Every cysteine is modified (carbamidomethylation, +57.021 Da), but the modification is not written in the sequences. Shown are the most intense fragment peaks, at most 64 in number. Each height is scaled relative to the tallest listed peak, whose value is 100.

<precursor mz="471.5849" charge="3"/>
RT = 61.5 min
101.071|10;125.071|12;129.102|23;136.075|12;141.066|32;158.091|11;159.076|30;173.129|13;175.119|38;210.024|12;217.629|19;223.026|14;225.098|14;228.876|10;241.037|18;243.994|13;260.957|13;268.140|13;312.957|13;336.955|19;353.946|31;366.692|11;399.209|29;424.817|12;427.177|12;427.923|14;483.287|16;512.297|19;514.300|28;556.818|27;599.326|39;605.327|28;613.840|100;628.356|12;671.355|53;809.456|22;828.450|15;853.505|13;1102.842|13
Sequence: ADNFRPLSISHR
Posterior probability: 0.99
Also possible: nothing close
Elemental formula: C61H97N21O18
Observed mass: 1411.733 Da
Marked peaks: y1-NH3 at 158.091; a2 at 159.076; y1 at 175.119; int SH at 225.098; y3 at 399.209; y8^2 at 483.287; y4 at 512.297; y9^2 at 556.818; y5 at 599.326; y10-NH3^2 at 605.327; y10^2 at 613.840; y11^2 at 671.355; y7 at 809.456

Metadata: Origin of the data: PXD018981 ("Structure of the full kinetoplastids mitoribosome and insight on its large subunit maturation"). Species listed for the study: Leishmania tarentolae and Trypanosoma cruzi cruzi. Cleaved with trypsin. The measurements were made on Q Exactive.